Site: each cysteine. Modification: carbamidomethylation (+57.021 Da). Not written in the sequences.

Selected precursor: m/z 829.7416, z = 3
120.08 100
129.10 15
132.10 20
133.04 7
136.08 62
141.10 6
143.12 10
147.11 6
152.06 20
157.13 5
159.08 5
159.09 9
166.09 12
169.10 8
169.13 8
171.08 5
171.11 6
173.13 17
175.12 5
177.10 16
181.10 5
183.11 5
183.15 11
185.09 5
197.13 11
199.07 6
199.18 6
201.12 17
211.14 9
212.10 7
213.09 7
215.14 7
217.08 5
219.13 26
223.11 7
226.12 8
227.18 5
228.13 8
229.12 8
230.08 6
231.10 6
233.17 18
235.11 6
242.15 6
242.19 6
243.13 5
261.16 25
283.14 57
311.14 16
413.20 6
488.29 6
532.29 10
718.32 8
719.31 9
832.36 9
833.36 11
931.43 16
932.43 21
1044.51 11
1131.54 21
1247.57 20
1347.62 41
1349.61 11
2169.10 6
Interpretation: no confident match
Neutral mass: 2486.203 Da

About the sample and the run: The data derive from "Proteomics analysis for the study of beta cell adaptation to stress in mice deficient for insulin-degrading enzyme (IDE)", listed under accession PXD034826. Species sampled: Mus musculus. Sample details: strain: NOD; material: pancreatic islets. Proteolysis was carried out with trypsin. The spectra were recorded on timsTOF. Fragment peaks have been charge-reduced to 1+ wherever their charge could be determined.